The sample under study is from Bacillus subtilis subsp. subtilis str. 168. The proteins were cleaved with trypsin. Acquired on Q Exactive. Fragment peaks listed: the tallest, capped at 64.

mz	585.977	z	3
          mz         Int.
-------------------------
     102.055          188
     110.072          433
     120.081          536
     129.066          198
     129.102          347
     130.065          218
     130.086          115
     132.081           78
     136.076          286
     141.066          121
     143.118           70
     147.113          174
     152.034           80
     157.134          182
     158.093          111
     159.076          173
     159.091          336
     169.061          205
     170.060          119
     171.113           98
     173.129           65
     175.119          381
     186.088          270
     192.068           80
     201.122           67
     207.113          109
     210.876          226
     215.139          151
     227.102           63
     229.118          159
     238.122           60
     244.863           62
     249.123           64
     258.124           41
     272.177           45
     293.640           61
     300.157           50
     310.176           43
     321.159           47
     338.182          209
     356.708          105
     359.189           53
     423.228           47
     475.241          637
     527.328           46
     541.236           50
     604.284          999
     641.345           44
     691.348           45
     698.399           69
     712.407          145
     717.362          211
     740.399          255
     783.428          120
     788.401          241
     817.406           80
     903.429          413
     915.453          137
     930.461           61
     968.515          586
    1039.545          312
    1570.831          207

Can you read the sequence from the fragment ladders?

The precursor's neutral mass is 1754.909 Da, given m/z 585.977 and charge 3+.

y ions in order from the C-terminus, measured from water plus a proton (19.018):
y1 175.119: +156.101 = R
y2 338.182: +163.063 = Y
y3 475.241: +137.059 = H
y4 604.284: +129.043 = E
y5 717.362: +113.078 = L/I
y6 788.401: +71.039 = A
y7 903.429: +115.028 = D
y 1570.831: +667.402 = an unread stretch
What is left from the last y ion to MH+: 185.09 = tentatively A + N, or G + Q, order unknown

b series, N-terminal residue first, counted from a proton (1.007):
b2 186.088: +185.081 = tentatively A + N, or G + Q, order unknown
b 641.345: +455.257 = an unread stretch
b 740.399: +99.054 = V
b 968.515: +228.116 = tentatively D + L/I, or E + V, order unknown
b 1039.545: +71.030 = A

Between the cleavages of b 740.399 and y 903.429, by the precursor mass: 113.10 = L/I

Sequence with mass gaps: <185.081><455.257>VLDALEHYR. Any L could be I.

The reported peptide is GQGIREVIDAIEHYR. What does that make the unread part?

GQ weighs 185.080, for the gap of 185.081.
GIRE weighs 455.249, for the gap of 455.257.
The whole peptide comes to 1754.906 Da, against 1754.909 measured.

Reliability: almost certain, 99%
Interpreted peaks:
102.06  immonium E
110.07  immonium H
136.08  immonium Y
143.12  internal GI-CO
158.09  a2
169.06  b2-NH3
171.11  internal GI
175.12  y1
186.09  b2
201.12  internal EV-CO
229.12  internal EV
238.12  y3^2+
293.64  y4-H2O^2+
300.16  internal IDA
321.16  y2-NH3
338.18  y2
359.19  y5^2+
475.24  y3
604.28  y4
641.35  b6
712.41  a7
717.36  y5
740.40  b7
788.40  y6
903.43  y7
968.52  b9
1039.55  b10
1570.83  y13